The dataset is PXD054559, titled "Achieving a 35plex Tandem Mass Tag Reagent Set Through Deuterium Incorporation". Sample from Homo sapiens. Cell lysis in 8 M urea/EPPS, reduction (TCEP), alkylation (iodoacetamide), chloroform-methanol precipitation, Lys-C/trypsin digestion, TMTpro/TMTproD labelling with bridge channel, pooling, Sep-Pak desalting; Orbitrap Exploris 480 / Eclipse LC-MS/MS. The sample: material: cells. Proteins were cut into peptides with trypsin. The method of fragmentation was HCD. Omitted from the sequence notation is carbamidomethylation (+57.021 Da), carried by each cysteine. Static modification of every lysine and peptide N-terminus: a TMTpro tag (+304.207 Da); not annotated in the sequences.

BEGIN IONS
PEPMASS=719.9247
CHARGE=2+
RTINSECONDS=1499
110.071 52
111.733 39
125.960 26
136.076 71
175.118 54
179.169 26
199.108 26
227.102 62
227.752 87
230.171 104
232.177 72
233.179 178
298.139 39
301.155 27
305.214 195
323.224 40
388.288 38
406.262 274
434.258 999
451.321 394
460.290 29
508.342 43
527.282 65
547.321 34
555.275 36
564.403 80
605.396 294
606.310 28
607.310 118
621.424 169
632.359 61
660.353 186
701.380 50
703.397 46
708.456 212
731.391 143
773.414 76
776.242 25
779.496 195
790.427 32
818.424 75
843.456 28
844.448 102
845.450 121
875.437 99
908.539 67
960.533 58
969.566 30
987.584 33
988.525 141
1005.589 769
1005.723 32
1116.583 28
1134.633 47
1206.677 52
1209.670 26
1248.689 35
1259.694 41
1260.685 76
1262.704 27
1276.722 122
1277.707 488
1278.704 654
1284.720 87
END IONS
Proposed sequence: EPEASGLK [almost certain, 99%]
Error: +1.7 ppm; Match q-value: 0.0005; Protein match: Ribosomal RNA processing protein 1 homolog B (RRP1B, Q14684); Position in protein: 430-437; Observed mass: 1437.835 Da; Order not fixed by the main ion series: none
Peaks accounted for: 199.108 internal PE-CO, 227.102 internal PE, 298.139 internal PEA, 305.214 whole tag, 406.262 a1, 434.258 b1, 451.321 y1, 555.275 internal PEASGL, 564.403 y2, 621.424 y3, 632.359 a3, 660.353 b3, 703.397 a4, 708.456 y4, 731.391 b4, 779.496 y5, 790.427 a5, 818.424 b5, 875.437 b6, 908.539 y6, 960.533 a7, 987.584 y7-H2O, 988.525 b7, 1005.589 y7